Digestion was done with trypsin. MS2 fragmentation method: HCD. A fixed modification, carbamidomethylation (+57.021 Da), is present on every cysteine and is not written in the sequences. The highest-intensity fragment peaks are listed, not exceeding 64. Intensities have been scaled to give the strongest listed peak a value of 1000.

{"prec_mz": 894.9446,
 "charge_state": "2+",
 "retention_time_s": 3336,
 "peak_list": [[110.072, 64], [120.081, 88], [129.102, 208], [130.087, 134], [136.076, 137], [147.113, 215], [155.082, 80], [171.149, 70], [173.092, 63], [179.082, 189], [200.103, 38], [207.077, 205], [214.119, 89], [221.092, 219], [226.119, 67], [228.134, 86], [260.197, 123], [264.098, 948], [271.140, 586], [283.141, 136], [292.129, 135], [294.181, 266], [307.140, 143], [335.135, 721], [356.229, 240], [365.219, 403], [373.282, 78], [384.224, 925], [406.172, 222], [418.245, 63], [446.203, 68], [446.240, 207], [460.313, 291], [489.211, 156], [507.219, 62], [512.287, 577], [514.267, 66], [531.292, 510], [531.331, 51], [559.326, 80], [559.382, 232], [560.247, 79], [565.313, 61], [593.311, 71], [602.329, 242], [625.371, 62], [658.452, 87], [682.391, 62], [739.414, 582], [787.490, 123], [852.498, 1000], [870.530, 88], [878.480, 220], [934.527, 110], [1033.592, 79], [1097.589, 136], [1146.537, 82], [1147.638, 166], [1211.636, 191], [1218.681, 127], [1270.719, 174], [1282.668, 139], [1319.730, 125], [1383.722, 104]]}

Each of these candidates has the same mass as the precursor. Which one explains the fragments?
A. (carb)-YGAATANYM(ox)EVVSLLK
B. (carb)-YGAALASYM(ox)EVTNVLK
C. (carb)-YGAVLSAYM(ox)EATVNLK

Candidate A: (carb)-YGAATANYM(ox)EVVSLLK. The counts of b and y ions that match are 17 for A, 7 for B and 5 for C.

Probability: 0.90
Peaks accounted for: {"y1-H2O": 129.10, "y1-NH3": 130.09, "Imm-Y": 136.08, "y1": 147.11, "a1": 179.08, "internal GAA": 200.10, "b1": 207.08, "y2": 260.20, "b2": 264.10, "a3": 307.14, "b3": 335.14, "y3": 373.28, "b4": 406.17, "y4": 460.31, "b5-H2O": 489.21, "b5": 507.22, "y5": 559.38, "b6-H2O": 560.25, "y6": 658.45, "y7": 787.49, "y8-CH4SO": 870.53, "y8": 934.53, "y9-CH4SO": 1033.59, "y9": 1097.59, "y10-CH4SO": 1147.64, "y10": 1211.64, "y11-CH4SO": 1218.68, "y11": 1282.67, "y12-CH4SO": 1319.73, "y12": 1383.72}